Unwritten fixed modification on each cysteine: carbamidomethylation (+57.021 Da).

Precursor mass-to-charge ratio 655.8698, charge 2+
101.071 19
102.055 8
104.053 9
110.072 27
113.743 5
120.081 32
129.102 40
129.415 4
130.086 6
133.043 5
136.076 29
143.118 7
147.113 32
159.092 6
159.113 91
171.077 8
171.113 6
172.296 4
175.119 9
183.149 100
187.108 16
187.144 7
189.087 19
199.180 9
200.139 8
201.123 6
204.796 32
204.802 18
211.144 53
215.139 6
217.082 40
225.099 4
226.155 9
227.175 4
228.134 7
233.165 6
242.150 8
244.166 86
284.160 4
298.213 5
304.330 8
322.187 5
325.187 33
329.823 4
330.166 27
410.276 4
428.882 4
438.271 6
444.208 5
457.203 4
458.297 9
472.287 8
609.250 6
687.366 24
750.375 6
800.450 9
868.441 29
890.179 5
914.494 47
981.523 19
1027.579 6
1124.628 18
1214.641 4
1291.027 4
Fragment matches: {"147.113": "y1", "244.166": "y2", "458.297": "y4", "687.366": "y6", "800.450": "y7", "914.494": "y8", "1027.579": "y9", "1124.628": "y10", "187.108": "b2", "284.160": "b3", "129.102": "y1-H2O", "130.086": "y1-NH3", "226.155": "y2-H2O", "159.113": "a2", "325.187": "internal-PLN", "330.166": "internal-DTL", "438.271": "internal-PLNI", "444.208": "internal-INDT", "457.203": "internal-NIND"}
Call: SVPLNINDTLPK
Confidence: 0.99
Mods: none | Chemical formula: C58H99N15O19 | Calculated mass: 1309.7242 Da | Cleavages seen: 8 of 11 | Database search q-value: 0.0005 | Precursor neutral mass: 1309.725 Da | Termini: one end was not made by the enzyme

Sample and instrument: Digestion of the proteins employed trypsin. For these measurements the instrument was Q Exactive.